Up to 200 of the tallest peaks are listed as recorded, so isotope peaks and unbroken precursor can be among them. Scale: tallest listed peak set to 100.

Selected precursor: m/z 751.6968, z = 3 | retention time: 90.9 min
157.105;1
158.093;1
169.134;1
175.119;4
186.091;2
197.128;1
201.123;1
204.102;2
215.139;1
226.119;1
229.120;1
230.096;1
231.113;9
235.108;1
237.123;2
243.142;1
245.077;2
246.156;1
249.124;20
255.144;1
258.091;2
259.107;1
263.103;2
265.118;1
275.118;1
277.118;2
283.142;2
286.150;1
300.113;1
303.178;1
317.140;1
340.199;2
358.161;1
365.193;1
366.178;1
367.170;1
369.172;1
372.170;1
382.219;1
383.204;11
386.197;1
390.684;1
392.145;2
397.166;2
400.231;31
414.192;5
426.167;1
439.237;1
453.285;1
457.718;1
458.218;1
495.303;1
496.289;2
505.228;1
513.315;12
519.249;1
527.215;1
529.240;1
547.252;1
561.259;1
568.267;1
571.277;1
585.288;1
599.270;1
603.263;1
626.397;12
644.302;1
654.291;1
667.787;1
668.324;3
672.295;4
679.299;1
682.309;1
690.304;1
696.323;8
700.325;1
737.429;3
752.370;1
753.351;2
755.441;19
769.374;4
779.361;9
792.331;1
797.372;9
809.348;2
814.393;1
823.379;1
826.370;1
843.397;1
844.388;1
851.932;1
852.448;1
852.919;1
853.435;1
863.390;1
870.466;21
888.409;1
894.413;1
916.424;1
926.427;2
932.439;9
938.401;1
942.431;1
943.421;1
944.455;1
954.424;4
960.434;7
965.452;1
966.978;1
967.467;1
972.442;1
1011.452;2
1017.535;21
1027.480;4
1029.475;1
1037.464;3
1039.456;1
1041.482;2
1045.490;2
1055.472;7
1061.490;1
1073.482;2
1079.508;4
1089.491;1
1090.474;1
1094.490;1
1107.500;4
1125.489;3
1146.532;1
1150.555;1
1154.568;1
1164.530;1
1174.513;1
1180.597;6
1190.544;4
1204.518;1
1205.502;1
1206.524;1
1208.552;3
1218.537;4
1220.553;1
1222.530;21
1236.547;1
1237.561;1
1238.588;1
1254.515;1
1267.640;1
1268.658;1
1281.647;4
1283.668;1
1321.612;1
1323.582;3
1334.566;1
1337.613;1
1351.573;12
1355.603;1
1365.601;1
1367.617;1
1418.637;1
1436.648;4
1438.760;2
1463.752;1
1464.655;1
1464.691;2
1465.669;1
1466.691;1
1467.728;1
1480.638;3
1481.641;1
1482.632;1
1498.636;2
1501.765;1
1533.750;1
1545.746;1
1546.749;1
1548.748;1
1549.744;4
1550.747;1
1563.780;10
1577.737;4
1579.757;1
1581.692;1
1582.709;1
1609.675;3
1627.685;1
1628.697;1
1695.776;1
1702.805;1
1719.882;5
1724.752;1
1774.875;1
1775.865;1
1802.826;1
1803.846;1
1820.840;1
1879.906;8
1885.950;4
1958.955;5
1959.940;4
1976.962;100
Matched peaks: 1976.962 = y17 | 400.231 = y4 | 870.466 = y8 | 1017.535 = y9 | 249.124 = a2 | 755.441 = y7 | 626.397 = y6 | 513.315 = y5 | 383.204 = y4-NH3 | 1563.780 = y14 | 696.323 = int PC[Carbamidomethyl]RPGQ | 1879.906 = y16 | 1055.472 = b9-H2O | 1180.597 = y10 | 414.192 = int PC[Carbamidomethyl]R | 1719.882 = y15 | 1958.955 = y17-H2O | 954.424 = b8-H2O | 1218.537 = b10-H2O | 672.295 = b5-H2O | 1281.647 = y11 | 175.119 = y1 | 1609.675 = b13-H2O | 1480.638 = b12-H2O | 737.429 = y7-H2O | 1208.552 = a10 | 245.077 = int DE | 258.091 = int PC[Carbamidomethyl] | 283.142 = int PGQ | 263.103 = int FD | 1045.490 = a9 | 237.123 = int TY-CO | 392.145 = int FDE | 277.118 = b2 | 1073.482 = b9 | 1498.636 = b12 | 496.289 = y5-NH3 | 358.161 = int DEL | 303.178 = y3 | 259.107 = b2-H2O | 226.119 = int PGA | 230.096 = int PC[Carbamidomethyl]-CO | 690.304 = b5 | 505.228 = int FDEL | 286.150 = y3-NH3 | 265.118 = int TY | 568.267 = int PC[Carbamidomethyl]RPG | 1237.561 = b10 iso1 | 972.442 = b8 | 826.370 = b7-H2O | 426.167 = int YFD | 851.932 = y15-NH3++ | 1627.685 = b13 | 1236.547 = b10 | 235.108 = int FD-CO | 1365.601 = b11-H2O | 527.215 = int TYFD | 158.093 = y1-NH3 | 1628.697 = b13 iso1 | 853.435 = y8-NH3 | 382.219 = y4-H2O | 561.259 = int FPC[Carbamidomethyl]R | 1481.641 = b12-H2O iso1 | 547.252 = int PGQTY | 317.140 = int C[Carbamidomethyl]R | 246.156 = y2
Proposed peptide: EFPC[Carbamidomethyl]RPGQTYFDELLPGAR
Match probability: 99%
PTMs: carbamidomethylation on C4
Chemical formula: C101H149N27O30S
Precursor mass error: +0.1 ppm
Intensity explained: 64%
Bonds covered: 15 of 18
Protein: Uncharacterized protein (g.33582, A0A1B6FRK8)
Location: 84-102
Probable co-eluting peptide: DLADPVPEPC[Carbamidomethyl]QSETPVLLFAGEHTSHR/4 at m/z 751.36, with 229.120 = b2 | 823.379 = y7 | 894.413 = y8 | 1041.482 = y9 | 1154.568 = y10

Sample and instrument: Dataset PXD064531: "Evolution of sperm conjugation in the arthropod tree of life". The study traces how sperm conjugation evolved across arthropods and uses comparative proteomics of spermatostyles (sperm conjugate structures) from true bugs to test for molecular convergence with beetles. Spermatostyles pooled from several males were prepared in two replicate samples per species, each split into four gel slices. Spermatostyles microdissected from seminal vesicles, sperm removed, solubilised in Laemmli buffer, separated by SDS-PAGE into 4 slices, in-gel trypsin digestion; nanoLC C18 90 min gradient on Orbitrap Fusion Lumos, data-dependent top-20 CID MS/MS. Proteins were proteolysed with trypsin. Source instrument: Orbitrap Fusion Lumos.